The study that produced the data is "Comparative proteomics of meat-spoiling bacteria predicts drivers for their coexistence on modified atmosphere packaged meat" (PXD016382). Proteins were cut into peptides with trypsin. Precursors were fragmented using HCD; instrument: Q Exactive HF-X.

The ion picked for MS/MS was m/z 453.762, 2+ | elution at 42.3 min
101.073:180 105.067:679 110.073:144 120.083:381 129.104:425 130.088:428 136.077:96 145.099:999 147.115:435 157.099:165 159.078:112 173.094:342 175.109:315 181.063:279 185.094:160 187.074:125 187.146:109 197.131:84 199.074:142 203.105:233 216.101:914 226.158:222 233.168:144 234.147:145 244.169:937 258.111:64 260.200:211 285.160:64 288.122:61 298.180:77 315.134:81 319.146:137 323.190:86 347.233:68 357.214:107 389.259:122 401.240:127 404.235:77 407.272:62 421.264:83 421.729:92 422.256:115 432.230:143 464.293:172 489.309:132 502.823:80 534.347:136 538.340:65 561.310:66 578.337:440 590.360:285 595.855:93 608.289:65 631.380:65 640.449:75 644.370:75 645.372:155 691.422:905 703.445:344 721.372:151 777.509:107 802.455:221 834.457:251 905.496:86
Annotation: immonium Q = 101.073, immonium F = 120.083, y1-H2O = 129.104, y1-NH3 = 130.088, y1 = 147.115, b2-NH3 = 199.074, b2 = 216.101, y2 = 260.200, ING internal = 285.160, NGF internal = 319.146, y3-H2O = 389.259, y3 = 407.272, INGF internal = 432.230, y4 = 464.293, y5-NH3 = 561.310, y5 = 578.337, y6 = 691.422, y7-NH3 = 802.455
Best hit: SQINGFLK, probability 0.99
Modifications: none; Monoisotopic mass: 905.4971 Da; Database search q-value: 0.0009
Apparently also in the isolation window: TTLTAAISK (2+, m/z 453.27): b2 = 203.105, y2 = 234.147, y3 = 347.233, y5 = 489.309, y6 = 590.360, y7 = 703.445